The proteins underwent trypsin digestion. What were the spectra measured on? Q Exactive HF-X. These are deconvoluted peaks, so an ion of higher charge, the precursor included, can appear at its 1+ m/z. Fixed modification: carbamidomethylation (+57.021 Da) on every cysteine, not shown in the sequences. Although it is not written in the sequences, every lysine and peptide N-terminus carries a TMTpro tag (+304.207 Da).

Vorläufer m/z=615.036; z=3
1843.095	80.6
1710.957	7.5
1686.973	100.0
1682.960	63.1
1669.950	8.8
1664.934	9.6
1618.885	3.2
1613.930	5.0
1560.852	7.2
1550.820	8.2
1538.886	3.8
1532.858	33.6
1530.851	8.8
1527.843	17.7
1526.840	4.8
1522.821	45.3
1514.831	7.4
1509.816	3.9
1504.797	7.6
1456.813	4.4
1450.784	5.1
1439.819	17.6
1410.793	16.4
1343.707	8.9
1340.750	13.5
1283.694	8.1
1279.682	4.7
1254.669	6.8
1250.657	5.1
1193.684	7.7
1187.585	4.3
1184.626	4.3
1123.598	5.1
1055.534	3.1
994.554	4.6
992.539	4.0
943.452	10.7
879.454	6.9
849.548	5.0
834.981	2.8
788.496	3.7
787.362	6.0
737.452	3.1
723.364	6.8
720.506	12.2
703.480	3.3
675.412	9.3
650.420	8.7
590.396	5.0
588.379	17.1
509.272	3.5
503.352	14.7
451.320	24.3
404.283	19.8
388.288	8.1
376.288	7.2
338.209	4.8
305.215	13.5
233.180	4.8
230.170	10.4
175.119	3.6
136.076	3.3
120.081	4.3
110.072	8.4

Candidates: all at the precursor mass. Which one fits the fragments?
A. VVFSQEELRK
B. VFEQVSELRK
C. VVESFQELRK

Answer: A

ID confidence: 99%
Annotation: 120.081 = immonium F | 305.215 = whole tag | 376.288 = a1 | 404.283 = b1 | 451.320 = y1 | 503.352 = b2 | 590.396 = y2-NH3 | 650.420 = b3 | 703.480 = y3-NH3 | 720.506 = y3 | 737.452 = b4 | 849.548 = y4 | 994.554 = b6 | 1123.598 = b7 | 1193.684 = y7 | 1340.750 = y8 | 1439.819 = y9 | 1843.095 = p